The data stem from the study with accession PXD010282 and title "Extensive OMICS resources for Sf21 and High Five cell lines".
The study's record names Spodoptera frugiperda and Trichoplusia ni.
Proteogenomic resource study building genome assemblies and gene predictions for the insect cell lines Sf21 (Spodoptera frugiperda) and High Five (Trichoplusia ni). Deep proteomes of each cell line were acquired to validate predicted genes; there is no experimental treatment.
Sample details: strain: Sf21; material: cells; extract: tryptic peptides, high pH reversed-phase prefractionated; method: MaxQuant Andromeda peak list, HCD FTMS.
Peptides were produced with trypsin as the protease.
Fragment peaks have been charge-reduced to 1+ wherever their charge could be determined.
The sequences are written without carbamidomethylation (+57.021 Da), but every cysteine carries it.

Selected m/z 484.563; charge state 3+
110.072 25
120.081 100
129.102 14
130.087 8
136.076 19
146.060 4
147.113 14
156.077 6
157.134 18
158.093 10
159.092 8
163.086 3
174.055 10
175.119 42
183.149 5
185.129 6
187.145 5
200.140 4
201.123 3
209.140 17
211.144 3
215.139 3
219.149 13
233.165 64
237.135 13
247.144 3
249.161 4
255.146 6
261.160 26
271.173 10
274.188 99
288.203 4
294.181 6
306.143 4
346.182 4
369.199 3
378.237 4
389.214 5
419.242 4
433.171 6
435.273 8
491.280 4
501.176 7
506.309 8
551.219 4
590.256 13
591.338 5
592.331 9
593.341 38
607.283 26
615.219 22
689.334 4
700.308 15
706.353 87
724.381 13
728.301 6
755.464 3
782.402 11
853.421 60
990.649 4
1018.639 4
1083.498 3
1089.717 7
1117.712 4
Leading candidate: TM[Oxidation]DHNIMSAFLR
How sure: 0.99
Mods: oxidation on M2
Calculated monoisotopic mass: 1450.6697 Da
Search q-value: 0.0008
Peaks accounted for: imm(H) 110.072, imm(F) 120.081, y1-NH3+ 158.093, y1+ 175.119, y2-NH3+ 271.173, y2+ 288.203, internal SAF 306.143, y3+ 435.273, b4+ 501.176, y4+ 506.309, b5-CH4SO+ 551.219, y5+ 593.341, b5+ 615.219, a6+ 700.308, y6+ 724.381, b6+ 728.301